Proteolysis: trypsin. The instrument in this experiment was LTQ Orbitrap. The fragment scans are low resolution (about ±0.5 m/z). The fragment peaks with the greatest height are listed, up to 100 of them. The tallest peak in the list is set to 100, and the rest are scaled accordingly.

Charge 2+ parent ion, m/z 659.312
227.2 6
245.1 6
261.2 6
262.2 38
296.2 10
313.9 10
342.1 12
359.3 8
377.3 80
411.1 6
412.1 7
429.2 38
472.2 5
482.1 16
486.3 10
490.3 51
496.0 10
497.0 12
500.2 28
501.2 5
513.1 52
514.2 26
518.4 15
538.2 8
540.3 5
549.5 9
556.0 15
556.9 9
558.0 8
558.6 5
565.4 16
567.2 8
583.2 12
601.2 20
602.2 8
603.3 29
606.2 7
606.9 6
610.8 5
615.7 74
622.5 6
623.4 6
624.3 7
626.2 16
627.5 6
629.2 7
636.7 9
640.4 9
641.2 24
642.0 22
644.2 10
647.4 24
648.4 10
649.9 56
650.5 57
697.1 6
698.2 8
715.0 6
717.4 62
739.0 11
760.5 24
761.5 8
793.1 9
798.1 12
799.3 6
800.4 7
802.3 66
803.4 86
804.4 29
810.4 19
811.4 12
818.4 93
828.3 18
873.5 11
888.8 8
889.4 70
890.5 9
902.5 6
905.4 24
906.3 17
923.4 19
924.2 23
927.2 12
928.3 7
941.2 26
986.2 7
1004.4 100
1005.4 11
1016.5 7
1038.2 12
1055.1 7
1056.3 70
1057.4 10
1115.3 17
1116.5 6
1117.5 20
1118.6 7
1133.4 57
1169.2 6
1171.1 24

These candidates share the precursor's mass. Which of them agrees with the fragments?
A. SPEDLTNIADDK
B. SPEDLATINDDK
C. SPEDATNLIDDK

SPEDATNLIDDK, candidate C. Ion types: b and y; matched: 12 for A, 12 for B and 21 for C.

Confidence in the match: 0.99
Labelled peaks:
ion	m/z
y2-NH3	245.1
y2	262.2
b3-H2O	296.2
b3	313.9
y3	377.3
b4-H2O	411.1
b4	429.2
b5-H2O	482.1
y4	490.3
b5	500.2
b5 iso1	501.2
y10 2+	567.2
b6-H2O	583.2
b6	601.2
b6 iso1	602.2
y5	603.3
y11 2+	615.7
p-H2O 2+	650.5
b7-H2O	697.1
b7-NH3	698.2
y6	717.4
b8-H2O	810.4
b8-H2O iso1	811.4
y7	818.4
b8	828.3
y8	889.4
y8 iso1	890.5
b9-H2O	923.4
y9	1004.4
y9 iso1	1005.4
b10	1056.3
b10 iso1	1057.4
y10	1133.4